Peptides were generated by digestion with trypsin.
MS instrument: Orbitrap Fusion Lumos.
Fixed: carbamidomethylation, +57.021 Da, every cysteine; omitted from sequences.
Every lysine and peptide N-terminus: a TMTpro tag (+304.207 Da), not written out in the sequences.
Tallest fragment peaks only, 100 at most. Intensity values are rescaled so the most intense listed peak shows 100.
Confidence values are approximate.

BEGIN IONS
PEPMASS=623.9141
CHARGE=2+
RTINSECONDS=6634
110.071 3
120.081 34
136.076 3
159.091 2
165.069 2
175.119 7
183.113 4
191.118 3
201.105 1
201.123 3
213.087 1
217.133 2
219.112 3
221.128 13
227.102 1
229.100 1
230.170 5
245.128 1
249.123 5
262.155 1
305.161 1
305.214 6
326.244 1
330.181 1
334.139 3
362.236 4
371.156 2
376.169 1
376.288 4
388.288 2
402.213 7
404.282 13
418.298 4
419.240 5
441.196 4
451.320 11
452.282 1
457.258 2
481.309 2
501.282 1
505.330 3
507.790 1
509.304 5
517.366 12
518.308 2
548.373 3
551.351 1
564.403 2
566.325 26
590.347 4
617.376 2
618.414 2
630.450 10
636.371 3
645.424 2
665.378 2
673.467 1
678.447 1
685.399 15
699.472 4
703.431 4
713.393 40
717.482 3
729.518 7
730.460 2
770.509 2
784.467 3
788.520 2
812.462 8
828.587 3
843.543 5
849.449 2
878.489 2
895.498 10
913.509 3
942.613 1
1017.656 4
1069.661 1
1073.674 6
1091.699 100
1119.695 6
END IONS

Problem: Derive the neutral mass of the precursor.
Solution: 1245.814 Da [(m/z − 1.00728) × 2].

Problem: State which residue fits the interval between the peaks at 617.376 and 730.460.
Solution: Between the peaks lies a gap of 113.084, matching leucine or isoleucine (L/I), for which the residue mass is 113.084.

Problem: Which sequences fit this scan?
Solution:
#1 VLIVVPFR (confidence 99%)

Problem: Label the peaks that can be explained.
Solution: 120.081 imm(F), 175.119 y1, 305.161 y2-NH3, 305.214 cleaved tag, 326.244 int. LIV, 376.288 a1, 402.213 y3-NH3, 404.282 b1, 419.240 y3, 501.282 y4-NH3, 517.366 b2, 518.308 y4, 617.376 y5, 630.450 b3, 729.518 b4, 730.460 y6, 828.587 b5, 843.543 y7

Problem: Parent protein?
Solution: U3 small nucleolar RNA-associated protein 25 homolog (Utp25, Q8BTT6), residues 371 to 378.

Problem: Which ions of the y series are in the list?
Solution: y1, y3, y4, y5, y6 and y7.